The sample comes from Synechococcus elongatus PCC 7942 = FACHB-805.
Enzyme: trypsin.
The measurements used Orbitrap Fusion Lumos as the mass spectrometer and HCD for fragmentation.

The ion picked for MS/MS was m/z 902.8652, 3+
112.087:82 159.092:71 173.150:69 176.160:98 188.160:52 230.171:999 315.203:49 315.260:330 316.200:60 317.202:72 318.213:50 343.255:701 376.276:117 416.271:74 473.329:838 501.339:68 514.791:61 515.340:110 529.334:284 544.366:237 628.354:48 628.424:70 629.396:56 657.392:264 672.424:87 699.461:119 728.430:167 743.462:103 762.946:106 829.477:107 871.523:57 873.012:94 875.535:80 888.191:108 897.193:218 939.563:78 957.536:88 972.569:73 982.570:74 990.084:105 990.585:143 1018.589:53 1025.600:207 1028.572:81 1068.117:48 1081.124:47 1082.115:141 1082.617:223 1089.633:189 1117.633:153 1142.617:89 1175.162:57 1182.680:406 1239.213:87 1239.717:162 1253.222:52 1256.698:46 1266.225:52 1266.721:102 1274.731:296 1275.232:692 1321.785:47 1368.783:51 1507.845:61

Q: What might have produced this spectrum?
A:
1. [+229.1629]-LWQATQANLLRPLTQAQAPK[+229.1629] (prob. 0.99)

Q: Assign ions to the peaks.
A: 376.276 [y1]; 473.329 [y2]; 544.366 [y3]; 672.424 [y4]; 743.462 [y5]; 871.523 [y6]; 972.569 [y7]; 875.535 [y14(2+)]; 939.563 [y15(2+)]; 990.084 [y16(2+)]; 1025.600 [y17(2+)]; 1089.633 [y18(2+)]; 343.255 [b1]; 529.334 [b2]; 657.392 [b3]; 728.430 [b4]; 829.477 [b5]; 957.536 [b6]; 1028.572 [b7]; 1142.617 [b8]; 1368.783 [b10]; 762.946 [b11(2+)]; 982.570 [b15(2+)]; 1082.115 [b17(2+)]; 1117.633 [b18(2+)]; 1321.785 [y10-17]; 1081.124 [y18-17(2+)]; 315.260 [a1]; 501.339 [a2]; 629.396 [a3]; 897.193 [parent-17(3+)]; 112.087 [immonium R-17]; 159.092 [immonium W]; 230.171 [tag ion]; 990.585 [y16(2+) iso1]; 1082.617 [b17(2+) iso1]

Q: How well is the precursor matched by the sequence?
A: The calculated m/z comes out at 902.8655, for an error of -0.3 ppm.